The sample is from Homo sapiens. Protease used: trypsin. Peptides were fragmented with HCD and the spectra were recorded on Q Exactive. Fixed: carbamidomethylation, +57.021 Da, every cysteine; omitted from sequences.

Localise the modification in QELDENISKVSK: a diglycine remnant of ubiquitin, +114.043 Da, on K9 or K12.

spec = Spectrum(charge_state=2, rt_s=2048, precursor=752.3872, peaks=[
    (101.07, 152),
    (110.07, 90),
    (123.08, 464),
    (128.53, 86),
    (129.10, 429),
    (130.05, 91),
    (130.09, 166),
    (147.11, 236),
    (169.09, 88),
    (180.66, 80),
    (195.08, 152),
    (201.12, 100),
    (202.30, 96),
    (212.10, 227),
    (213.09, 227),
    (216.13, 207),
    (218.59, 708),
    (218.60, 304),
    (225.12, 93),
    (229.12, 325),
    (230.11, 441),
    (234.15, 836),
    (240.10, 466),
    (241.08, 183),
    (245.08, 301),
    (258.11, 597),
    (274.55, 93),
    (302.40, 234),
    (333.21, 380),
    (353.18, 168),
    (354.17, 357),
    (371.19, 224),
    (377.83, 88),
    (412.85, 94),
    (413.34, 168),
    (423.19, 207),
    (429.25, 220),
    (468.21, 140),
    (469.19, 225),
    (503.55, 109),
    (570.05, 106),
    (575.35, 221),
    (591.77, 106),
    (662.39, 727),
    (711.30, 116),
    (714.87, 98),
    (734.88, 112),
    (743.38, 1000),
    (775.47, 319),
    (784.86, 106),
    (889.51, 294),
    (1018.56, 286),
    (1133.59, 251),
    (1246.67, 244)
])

Site = K9; peptide = QELDENISK[+114.0429]VSK. The observation of y1 at 147.11, y2 at 234.15 and y3 at 333.21 is consistent with K9 and inconsistent with K12.

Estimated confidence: confident, 99%
Assigned peaks: {"a1": 101.07, "y1-H2O": 129.10, "y1-NH3": 130.09, "y1": 147.11, "internal IS": 201.12, "y2-H2O": 216.13, "internal LD": 229.12, "a2": 230.11, "y2": 234.15, "b2-H2O": 240.10, "b2-NH3": 241.08, "internal DE": 245.08, "b2": 258.11, "y3": 333.21, "b3-H2O": 353.18, "b3-NH3": 354.17, "b3": 371.19, "internal SK[+114.0429]V": 429.25, "b4-H2O": 468.21, "b4-NH3": 469.19, "y4": 575.35, "y5": 662.39, "b6-H2O": 711.30, "precursor-H2O 2+": 743.38, "y6": 775.47, "y7": 889.51, "y8": 1018.56, "y9": 1133.59, "y10": 1246.67}